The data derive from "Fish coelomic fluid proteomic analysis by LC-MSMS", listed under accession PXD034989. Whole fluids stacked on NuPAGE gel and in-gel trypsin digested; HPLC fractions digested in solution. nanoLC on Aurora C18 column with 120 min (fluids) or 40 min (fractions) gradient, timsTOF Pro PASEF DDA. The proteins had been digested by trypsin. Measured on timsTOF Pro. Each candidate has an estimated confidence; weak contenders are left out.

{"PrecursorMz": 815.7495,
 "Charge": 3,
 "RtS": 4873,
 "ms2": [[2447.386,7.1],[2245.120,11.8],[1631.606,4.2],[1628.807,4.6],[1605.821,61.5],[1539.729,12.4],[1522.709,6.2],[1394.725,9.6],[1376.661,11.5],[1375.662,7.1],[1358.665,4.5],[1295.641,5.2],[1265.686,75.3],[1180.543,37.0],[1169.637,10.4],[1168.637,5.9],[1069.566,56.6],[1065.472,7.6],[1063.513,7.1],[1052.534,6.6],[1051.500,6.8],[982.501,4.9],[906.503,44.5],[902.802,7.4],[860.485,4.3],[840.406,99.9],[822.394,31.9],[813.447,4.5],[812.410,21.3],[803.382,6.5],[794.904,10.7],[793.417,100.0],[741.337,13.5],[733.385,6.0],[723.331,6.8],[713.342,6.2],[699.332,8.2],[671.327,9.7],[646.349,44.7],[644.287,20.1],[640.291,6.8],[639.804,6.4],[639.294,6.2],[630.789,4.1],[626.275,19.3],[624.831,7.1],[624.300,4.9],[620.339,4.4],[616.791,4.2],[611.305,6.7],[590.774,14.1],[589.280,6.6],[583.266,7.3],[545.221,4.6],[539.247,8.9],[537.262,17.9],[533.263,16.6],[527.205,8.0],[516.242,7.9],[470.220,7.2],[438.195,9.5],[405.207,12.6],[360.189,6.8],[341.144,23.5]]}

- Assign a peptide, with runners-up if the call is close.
  VTGPDSSPVPNEPVYLFLQNSGK
Confidence: very strong

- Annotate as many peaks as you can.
  int PNE = 341.144, int PVY = 360.189, y4 = 405.207, int PNEP = 438.195, b5 = 470.220, y5-NH3 = 516.242, y5 = 533.263, int PVPNE = 537.262, b6-H2O = 539.247, int PDSSPV = 583.266, int PVYLF = 620.339, y11-NH3(2+) = 624.831, b7-H2O = 626.275, b7 = 644.287, y6 = 646.349, a8 = 713.342, b8-H2O = 723.331, b8 = 741.337, y7 = 793.417, y14-NH3(2+) = 794.904, a9 = 812.410, b9-H2O = 822.394, b9 = 840.406, y8 = 906.503, b11 = 1051.500, y9-NH3 = 1052.534, y9 = 1069.566, y10 = 1168.637, b12 = 1180.543, y11 = 1265.686, b14-H2O = 1358.665, b14 = 1376.661, y12 = 1394.725, b15-NH3 = 1522.709, b15 = 1539.729, y14 = 1605.821, y21 = 2245.120